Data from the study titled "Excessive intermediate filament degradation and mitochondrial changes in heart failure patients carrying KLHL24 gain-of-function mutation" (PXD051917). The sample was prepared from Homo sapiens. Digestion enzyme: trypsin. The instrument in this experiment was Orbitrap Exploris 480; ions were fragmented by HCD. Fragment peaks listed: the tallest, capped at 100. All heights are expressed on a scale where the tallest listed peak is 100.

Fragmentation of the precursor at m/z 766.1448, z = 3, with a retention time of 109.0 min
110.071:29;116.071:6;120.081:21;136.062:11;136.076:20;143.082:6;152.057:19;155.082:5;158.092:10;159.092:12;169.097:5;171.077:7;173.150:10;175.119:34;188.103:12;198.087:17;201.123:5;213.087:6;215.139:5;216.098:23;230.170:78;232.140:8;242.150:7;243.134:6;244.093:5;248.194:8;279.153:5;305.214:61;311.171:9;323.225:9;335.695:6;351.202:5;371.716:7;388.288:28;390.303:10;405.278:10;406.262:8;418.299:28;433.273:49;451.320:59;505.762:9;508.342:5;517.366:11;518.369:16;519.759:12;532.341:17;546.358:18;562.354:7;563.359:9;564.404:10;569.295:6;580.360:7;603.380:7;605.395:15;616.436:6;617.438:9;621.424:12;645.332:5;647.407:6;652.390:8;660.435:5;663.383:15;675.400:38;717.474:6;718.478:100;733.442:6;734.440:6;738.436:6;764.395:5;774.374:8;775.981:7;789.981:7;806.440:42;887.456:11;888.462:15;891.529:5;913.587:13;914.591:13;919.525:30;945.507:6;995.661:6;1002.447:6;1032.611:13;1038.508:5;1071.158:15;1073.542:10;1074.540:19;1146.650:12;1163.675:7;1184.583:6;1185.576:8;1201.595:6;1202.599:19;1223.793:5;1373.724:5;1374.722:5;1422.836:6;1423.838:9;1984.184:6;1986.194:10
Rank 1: (+304.21)-QLEMILNK(+304.21)PGLK(+304.21) (99%)
Modified residues: a TMTpro tag on the N-terminus, a TMTpro tag on K8 and a TMTpro tag on K12
Theoretical neutral mass: 2295.4170 Da
Mass error: -1.9 ppm
Matched intensity: 34%
Backbone bonds with an ion: 11 of 11
Assignments:
451.320,y(1)+
564.404,y(2)+
621.424,y(3)+
718.478,y(4)+
433.273,b(1)+
546.358,b(2)+
675.400,b(3)+
806.440,b(4)+
919.525,b(5)+
1032.611,b(6)+
1146.650,b(7)+
789.981,b(8)++
405.278,a(1)+
647.407,a(3)+
891.529,a(5)+
660.435,int. LNK(+304.21)
305.214,intact tag